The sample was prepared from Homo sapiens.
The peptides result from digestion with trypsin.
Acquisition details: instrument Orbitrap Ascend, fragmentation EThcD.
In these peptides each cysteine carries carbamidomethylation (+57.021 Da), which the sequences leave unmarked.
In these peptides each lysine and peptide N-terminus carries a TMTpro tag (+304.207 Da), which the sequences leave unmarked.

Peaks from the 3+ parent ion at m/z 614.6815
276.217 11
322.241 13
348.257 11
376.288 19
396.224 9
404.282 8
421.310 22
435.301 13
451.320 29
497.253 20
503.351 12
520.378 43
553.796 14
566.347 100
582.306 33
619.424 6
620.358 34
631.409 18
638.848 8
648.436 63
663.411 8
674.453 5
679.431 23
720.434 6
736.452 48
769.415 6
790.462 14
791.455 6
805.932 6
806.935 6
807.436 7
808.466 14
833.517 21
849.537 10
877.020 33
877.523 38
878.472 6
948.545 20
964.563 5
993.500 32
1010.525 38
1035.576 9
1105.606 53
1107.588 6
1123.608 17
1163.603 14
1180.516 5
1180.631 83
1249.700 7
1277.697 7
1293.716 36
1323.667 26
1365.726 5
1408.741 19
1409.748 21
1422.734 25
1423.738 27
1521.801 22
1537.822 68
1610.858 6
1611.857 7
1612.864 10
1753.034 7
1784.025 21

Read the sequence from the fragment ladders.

Precursor m/z = 614.6815, charge = 3+, neutral mass = 1841.023 Da.

Take water plus a proton (19.018) as the start and read the y series from the C-terminus:
y1 451.320: +432.302 = K(+304.21)
y2 566.347: +115.027 = D
y3 679.431: +113.084 = L/I
y4 736.452: +57.021 = G
y5 849.537: +113.085 = L/I
y6 964.563: +115.026 = D
Whole peptide (MH+) minus the last y ion: 877.47 = an unresolved gap

b series (read from the N-terminus; start 1.007, a proton):
b1 404.282: +403.275 = V with the terminal +304.21
b2 503.351: +99.069 = V
b3 631.409: +128.058 = Q
b5 878.472: +247.063 = possibly C(+57.02) + S (order not shown)
b6 993.500: +115.028 = D
b8 1163.603: +170.103 = possibly A + V, or G + L/I (order not shown)
Last b -> MH+ - H2O (whole peptide): 660.42 = an unresolved gap

What the steps support is VVQ[247.063 Da]DLGLDK; they leave the rest open. I and L are not distinguished.

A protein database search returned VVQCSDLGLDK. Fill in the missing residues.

247.063 = C[Carbamidomethyl]S (calculated 247.063)
Its calculated mass is 1841.021 Da, and the precursor gives 1841.023.

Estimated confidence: very high
Peaks accounted for:
376.288: a1
404.282: b1
421.310: c1
435.301: z1
451.320: y1
503.351: b2
520.378: c2
566.347: y2
631.409: b3
648.436: c3
663.411: z3
679.431: y3
720.434: z4
736.452: y4
808.466: c4
833.517: z5
849.537: y5
878.472: b5
948.545: z6
964.563: y6
993.500: b6
1010.525: c6
1035.576: z7
1123.608: c7
1163.603: b8
1180.631: c8
1293.716: c9
1323.667: z9
1408.741: c10
1409.748: c10 iso1
1422.734: z10
1423.738: z10+H